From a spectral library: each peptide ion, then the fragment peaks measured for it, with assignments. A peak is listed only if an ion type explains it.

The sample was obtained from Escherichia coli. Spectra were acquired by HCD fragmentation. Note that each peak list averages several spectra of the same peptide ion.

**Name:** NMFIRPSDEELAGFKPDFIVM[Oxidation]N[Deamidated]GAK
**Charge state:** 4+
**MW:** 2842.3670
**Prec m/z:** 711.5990
m/z	Relative	annotation
201.12	14	y2-NH3
213.09	14	int PD
215.14	24	int EL-CO
218.10	77	a2
218.15	12	y2
242.15	11	int LAG
243.13	6	int EL
246.09	37	b2
275.17	49	y3
276.17	26	int FK
360.16	18	int PDF
390.20	39	y4
393.16	26	b3
473.24	23	y5-CH4SO
537.23	24	y5
572.30	19	y6-CH4SO
636.30	28	y6
720.86	20	y13 2+
721.37	21	y13 2+ M+1
724.38	20	y14-CH4SO 2+
749.38	15	y7
756.38	41	y14 2+
812.92	17	y15 2+
817.74	19	y22 3+
866.77	48	y23 3+
896.45	15	y8
974.46	36	b17 2+
1011.49	15	y9
1044.54	49	y10-CH4SO
1090.51	18	b9
1091.53	20	y20 2+
1108.54	100	y10
1202.51	15	b10-NH3
1219.54	38	b10
$$$$
Chance of being right: 0.99

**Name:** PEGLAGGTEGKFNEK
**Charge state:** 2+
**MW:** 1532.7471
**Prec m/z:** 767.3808
m/z	Relative	annotation
120.08	8	imm F
129.10	17	y1-H2O
130.09	9	y1-NH3
147.11	15	y1
171.11	7	int GL
199.11	43	a2
227.10	63	b2
258.15	8	y2-H2O
276.16	10	y2
282.15	4	int EGL-H2O
284.12	86	b3
300.16	6	int EGL
315.17	6	int EGK
369.21	71	a4
390.20	18	y3
397.21	55	b4
440.25	35	a5
450.24	7	b5-H2O
468.25	35	b5
497.27	7	a6
525.27	6	b6
537.27	25	y4
569.28	13	y11 2+
654.33	48	y13 2+
694.33	8	b14 2+
709.85	7	y14-H2O 2+
718.85	24	y14 2+
722.38	27	y6
758.38	41	precursor-H2O 2+
758.87	48	precursor-NH3 2+
812.38	9	b9
851.42	12	y7
952.48	13	y8
997.49	10	b11
1009.49	29	y9
1048.51	9	y10-H2O
1049.50	10	y10-NH3
1066.52	100	y10
1119.54	8	y11-H2O
1120.53	10	y11-NH3
1137.55	99	y11
1144.56	6	b12
1250.64	9	y12
1258.61	8	b13
1307.66	39	y13
1436.70	9	y14
$$$$
Chance of being right: 0.99

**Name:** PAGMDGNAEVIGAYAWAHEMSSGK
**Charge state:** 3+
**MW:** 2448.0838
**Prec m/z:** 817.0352
m/z	Relative	annotation
110.07	17	imm H
129.10	20	y1-H2O
136.07	82	imm Y
141.10	50	a2
147.11	15	y1
159.09	44	imm W
169.10	41	b2
171.11	11	int IG
201.09	11	int AE
204.13	19	y2
226.12	59	b3
267.11	11	int HE
291.16	18	y3
292.13	14	int GAY
329.16	14	a4
338.14	12	int AHE
357.16	20	b4
363.16	11	int GAYA
378.19	26	y4
388.17	18	y7 2+
423.69	11	y8 2+
472.18	50	b5
509.23	36	y5
516.73	23	y9 2+
524.22	11	int WAHE
552.24	16	y10 2+
620.27	14	y6-H2O
626.22	19	b7-NH3
633.77	12	y11 2+
638.27	47	y6
643.24	34	b7
697.26	18	b8-NH3
697.80	19	y13 2+
698.29	19	y13 2+ M+1
714.28	32	b8
754.34	15	y14 2+
757.32	16	y7-H2O
775.33	100	y7
826.30	27	b9-NH3
843.32	82	b9
846.37	90	y8
942.39	79	b10
1032.44	78	y9
1055.47	12	b11
1103.48	58	y10
1112.49	15	b12
1183.52	22	b13
1266.54	47	y11
1337.58	19	y12
1394.59	79	y13
1507.68	32	y14
1508.68	33	y14 M+1
1606.76	11	y15
$$$$
Chance of being right: 0.99